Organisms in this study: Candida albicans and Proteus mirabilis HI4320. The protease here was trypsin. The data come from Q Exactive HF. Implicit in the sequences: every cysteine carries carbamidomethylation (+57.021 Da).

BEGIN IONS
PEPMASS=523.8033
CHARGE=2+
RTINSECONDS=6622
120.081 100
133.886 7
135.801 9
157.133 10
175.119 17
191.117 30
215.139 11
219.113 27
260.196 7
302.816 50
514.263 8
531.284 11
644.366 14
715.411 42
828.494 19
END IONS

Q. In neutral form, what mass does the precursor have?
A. Subtract 1.00728 from the m/z and multiply the result by 2: 1045.592 Da.

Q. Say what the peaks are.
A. 175.119 = y1, 531.284 = y4, 644.366 = y5, 715.411 = y6, 828.494 = y7, 219.113 = b2, 514.263 = y4-NH3, 191.117 = a2, 120.081 = imm F

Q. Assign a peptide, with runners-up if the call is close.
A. FAIALNLER (very high)

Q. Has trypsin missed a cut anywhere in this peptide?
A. No missed sites.

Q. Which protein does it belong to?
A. ATP synthase subunit alpha (atpA, B4F0E5, Proteus mirabilis), residues 60 to 68.